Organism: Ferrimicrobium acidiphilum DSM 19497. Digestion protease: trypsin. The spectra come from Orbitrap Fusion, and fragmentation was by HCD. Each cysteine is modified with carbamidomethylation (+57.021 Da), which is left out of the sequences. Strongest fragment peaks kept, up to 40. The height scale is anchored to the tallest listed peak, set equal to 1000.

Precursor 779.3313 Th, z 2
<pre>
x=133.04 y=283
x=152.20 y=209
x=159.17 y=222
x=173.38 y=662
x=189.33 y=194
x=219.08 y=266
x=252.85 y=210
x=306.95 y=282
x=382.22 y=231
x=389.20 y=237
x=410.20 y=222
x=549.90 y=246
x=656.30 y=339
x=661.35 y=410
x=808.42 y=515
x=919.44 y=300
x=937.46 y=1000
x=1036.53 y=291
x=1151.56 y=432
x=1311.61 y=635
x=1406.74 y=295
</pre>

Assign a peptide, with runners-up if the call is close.
#1 DMCDVEFTVEQGK, secure, 99%

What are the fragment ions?
ion	m/z
imm(C(cam))	133.04
a2	219.08
y11^2	656.30
y6	661.35
y7	808.42
y8-H2O	919.44
y8	937.46
y9	1036.53
y10	1151.56

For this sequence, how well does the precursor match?
The expected m/z is 779.3316, making the error -0.4 ppm.